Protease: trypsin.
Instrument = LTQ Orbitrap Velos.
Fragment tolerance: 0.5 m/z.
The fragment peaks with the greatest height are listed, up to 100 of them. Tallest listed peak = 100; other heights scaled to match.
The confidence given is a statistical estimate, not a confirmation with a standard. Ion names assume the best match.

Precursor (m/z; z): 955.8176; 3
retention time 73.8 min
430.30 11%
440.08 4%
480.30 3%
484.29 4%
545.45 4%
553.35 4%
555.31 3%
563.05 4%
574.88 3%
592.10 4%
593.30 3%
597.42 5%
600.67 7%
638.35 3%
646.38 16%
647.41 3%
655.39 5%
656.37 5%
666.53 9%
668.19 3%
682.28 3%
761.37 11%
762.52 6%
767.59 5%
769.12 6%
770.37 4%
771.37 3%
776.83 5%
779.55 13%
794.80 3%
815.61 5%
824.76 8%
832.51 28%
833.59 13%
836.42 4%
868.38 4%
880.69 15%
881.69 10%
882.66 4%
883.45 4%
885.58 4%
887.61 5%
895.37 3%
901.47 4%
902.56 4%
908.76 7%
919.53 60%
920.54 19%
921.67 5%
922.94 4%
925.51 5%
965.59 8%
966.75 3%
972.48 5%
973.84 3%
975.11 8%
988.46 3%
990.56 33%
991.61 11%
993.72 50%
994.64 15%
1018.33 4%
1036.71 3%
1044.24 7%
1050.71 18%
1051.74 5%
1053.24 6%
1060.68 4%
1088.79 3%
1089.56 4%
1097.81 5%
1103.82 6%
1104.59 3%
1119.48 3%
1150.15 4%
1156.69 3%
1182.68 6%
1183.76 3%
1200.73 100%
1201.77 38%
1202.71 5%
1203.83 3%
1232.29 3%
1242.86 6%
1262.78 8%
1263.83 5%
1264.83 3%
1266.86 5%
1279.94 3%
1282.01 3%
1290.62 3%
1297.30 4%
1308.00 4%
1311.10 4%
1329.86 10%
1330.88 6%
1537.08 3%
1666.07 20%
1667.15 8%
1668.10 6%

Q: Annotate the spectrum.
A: {"y4": 430.30, "y5": 545.45, "y6": 646.38, "y6 13C": 647.41, "b6": 666.53, "y7": 761.37, "b14²⁺": 769.12, "b7": 779.55, "b15-H2O²⁺": 824.76, "y8": 832.51, "b8": 880.69, "b8 13C": 881.69, "y9-H2O": 901.47, "y9": 919.53, "y9 13C": 920.54, "y10": 990.56, "y10 13C": 991.61, "b9 or y19²⁺": 993.72, "b10": 1050.71, "b10 13C": 1051.74, "b20²⁺": 1053.24, "y12-H2O": 1182.68, "y12": 1200.73, "y12 13C": 1201.77, "b12": 1262.78, "b12 13C": 1263.83, "y13": 1329.86, "y13 13C": 1330.88, "b15": 1666.07, "b15 13C": 1667.15}

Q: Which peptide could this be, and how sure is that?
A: LIRPADLTLGPDNC[Carbamidomethyl]EPLASADTDGVVR
ID confidence: firm

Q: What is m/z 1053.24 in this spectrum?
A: m/z: 1053.24 | Ion: b20²⁺ | Description: the first 20 residues (LIRPADLTLGPDNCEPLASA), charge 2+